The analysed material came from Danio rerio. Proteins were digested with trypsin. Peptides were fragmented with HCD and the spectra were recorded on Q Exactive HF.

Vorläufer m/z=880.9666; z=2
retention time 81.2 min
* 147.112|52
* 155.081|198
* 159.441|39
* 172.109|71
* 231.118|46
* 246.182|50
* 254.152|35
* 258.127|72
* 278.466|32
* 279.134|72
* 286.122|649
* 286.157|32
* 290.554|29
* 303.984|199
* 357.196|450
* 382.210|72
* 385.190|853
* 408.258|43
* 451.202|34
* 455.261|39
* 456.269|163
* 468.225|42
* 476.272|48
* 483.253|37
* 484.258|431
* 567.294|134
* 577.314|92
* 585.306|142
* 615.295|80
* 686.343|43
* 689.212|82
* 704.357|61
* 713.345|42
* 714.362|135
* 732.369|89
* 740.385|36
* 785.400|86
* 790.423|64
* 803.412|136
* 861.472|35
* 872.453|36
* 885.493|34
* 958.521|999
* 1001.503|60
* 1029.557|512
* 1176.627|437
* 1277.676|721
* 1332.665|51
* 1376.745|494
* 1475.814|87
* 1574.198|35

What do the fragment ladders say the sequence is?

Precursor m/z 880.9666 at 2+ works out to 1759.919 Da neutral mass.

Here is the y series, read from the C-terminus and starting from water plus a proton (19.018):
y1 147.112: +128.094 = K
y2 246.182: +99.070 = V
y4 476.272: +230.090 = a gap, perhaps E + T, or M + V
y5 577.314: +101.042 = T
y7 790.423: +213.109 = a gap, perhaps G + R, or N + V
y8 861.472: +71.049 = A
y9 958.521: +97.049 = P
y10 1029.557: +71.036 = A
y11 1176.627: +147.070 = F
y12 1277.676: +101.049 = T
y13 1376.745: +99.069 = V
y14 1475.814: +99.069 = V
From the final y ion to the whole peptide (MH+): 285.11 = an open gap

The b ions, taken from the N-terminus, build up from a proton (1.007):
b2 155.081: +154.074 = a gap, perhaps G + P
b3 286.122: +131.041 = M
b4 385.190: +99.068 = V
b5 484.258: +99.068 = V
b6 585.306: +101.048 = T
b7 732.369: +147.063 = F
b8 803.412: +71.043 = A

From these steps alone: [154.074]MVVTFAPA[213.109]T[230.090]VK.

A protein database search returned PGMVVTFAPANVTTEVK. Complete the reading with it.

PG accounts for the 154.074 gap (calc. 154.074).
NV accounts for the 213.109 gap (calc. 213.111).
TE accounts for the 230.090 gap (calc. 230.090).
Whole peptide: calculated 1759.918 Da, measured 1759.919.

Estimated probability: 0.99
Assignments:
- 147.112: y1
- 155.081: b2
- 231.118: internal MV
- 246.182: y2
- 258.127: a3
- 286.122: b3
- 357.196: a4
- 382.210: internal PANV
- 385.190: b4
- 476.272: y4
- 483.253: internal PANVT
- 484.258: b5
- 567.294: b6-H2O
- 577.314: y5
- 585.306: b6
- 714.362: b7-H2O
- 732.369: b7
- 785.400: b8-H2O
- 790.423: y7
- 803.412: b8
- 861.472: y8
- 872.453: precursor-NH3++
- 958.521: y9
- 1029.557: y10
- 1176.627: y11
- 1277.676: y12
- 1376.745: y13
- 1475.814: y14